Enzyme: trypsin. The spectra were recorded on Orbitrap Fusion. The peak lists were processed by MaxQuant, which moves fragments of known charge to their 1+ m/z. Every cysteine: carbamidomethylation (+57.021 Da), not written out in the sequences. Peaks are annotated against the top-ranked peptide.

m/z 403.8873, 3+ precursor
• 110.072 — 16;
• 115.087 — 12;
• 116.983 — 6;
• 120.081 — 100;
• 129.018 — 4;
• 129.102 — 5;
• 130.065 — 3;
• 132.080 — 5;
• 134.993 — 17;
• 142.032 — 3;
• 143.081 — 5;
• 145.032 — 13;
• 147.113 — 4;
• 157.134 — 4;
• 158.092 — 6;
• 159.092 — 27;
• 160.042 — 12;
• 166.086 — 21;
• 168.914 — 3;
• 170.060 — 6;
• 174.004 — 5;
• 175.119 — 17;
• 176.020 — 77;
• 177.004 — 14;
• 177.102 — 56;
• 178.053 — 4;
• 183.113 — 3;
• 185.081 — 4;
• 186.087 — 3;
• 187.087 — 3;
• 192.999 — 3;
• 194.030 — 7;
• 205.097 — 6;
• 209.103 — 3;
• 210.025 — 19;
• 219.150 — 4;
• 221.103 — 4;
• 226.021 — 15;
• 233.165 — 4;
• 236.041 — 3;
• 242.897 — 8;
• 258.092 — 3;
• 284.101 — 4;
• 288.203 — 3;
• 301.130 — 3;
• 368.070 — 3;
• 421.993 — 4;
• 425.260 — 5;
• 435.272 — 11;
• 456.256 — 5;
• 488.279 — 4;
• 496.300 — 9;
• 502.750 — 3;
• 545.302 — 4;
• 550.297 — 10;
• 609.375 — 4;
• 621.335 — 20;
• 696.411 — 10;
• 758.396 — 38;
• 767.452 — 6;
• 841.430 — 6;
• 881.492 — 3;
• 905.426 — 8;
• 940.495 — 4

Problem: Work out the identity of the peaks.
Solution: {"175.119": "y(1)", "288.203": "y(2)", "425.260": "y(3)", "496.300": "y(4)", "609.375": "y(5)", "696.411": "y(6)", "767.452": "y(7)", "881.492": "y(8)", "143.081": "b(2)", "158.092": "y(1)-NH3", "905.426": "b(9)-NH3", "115.087": "a(2)", "110.072": "imm. H", "159.092": "imm. W"}

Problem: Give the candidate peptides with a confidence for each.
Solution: AAWNASLAHLR
Probability: 99%
Also possible: -